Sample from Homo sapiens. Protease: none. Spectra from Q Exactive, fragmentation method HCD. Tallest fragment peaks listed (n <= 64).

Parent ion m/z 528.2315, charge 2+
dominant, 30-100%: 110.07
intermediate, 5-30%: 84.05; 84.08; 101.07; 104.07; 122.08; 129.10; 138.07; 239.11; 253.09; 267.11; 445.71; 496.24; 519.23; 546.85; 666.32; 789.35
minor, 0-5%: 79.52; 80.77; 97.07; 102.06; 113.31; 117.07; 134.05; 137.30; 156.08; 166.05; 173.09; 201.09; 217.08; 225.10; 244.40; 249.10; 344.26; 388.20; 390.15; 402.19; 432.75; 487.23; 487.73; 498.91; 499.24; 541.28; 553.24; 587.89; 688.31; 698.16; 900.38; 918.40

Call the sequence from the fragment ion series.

For precursor m/z 528.2315 and charge 2+: neutral mass 1054.448 Da.

Series: y; read from: C-terminus; start: water plus a proton (19.018):
y1 166.05: +147.03 = M(+15.99)
y2 253.09: +87.04 = S
y3 390.15: +137.06 = H
y 688.31: +298.16 = a gap (residues unknown)
y 789.35: +101.04 = T
y 918.40: +129.05 = E
What is left from the last y ion to MH+: 137.06 = H

b series, read from the N-terminus, starting from a proton (1.007):
b2 267.11: +266.10 = possibly E + H
b 553.24: +286.13 = a gap (residues unknown)
b 666.32: +113.08 = L/I
End of the b ladder to MH+ - H2O: 371.13 = a gap (residues unknown)

Across the two ladders, b 553.24 to the complement of y 688.31: 185.09 = possibly A + N, or G + Q

What the steps support is HET[185.09 Da]LHSM[+15.9949]; they leave the rest open. Read L as L or I.

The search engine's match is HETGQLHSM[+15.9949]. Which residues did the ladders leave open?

Gap 185.09 -> GQ (185.080)
Total: 1054.450 Da calculated, 1054.448 Da from the precursor.

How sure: 99%
Fragment matches: {"y1+ +M[+15.9949]": 166.05, "y2+ +S": 253.09, "y3+ +H": 390.15, "y6+ +GQL": 688.31, "y7+ +T": 789.35, "y8+ +E": 918.40, "b2+ +HE": 267.11, "b5+ +TGQ": 553.24, "b6+ +L": 666.32, "b7++ +H": 402.19, "b8++ +S": 445.71, "y8-H2O+": 900.38, "b2-H2O+": 249.10, "a2+": 239.11, "prec-CH4SO++": 496.24, "prec-H2O++": 519.23, "internal-HS": 225.10, "imm E-H2O": 84.05, "imm Q": 101.07, "imm E": 102.06, "imm H": 110.07}